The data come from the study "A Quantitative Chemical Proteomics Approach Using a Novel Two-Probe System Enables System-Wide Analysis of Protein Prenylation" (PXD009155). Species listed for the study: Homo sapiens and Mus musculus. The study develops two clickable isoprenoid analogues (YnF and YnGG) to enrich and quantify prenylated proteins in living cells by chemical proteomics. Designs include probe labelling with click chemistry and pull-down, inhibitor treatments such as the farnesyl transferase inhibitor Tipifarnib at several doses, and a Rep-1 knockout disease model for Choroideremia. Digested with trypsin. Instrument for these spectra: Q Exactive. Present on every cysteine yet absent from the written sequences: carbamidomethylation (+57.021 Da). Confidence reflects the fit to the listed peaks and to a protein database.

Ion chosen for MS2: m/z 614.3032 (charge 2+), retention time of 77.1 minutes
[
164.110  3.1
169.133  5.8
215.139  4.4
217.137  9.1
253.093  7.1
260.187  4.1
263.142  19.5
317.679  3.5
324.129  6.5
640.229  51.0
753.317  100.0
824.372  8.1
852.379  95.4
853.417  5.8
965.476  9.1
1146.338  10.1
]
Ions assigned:
y2: 263.142
b2: 253.093
b3: 324.129
b6: 640.229
b7: 753.317
b8: 852.379
b9: 965.476
Proposed sequence: DHADSNIVIML 99%
Mods: none
Monoisotopic mass: 1226.5965 Da
Error: -3.8 ppm
Backbone bonds with an ion: 6 of 10
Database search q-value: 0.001
Observed mass: 1226.592 Da
Peptide ends: one end was not made by the enzyme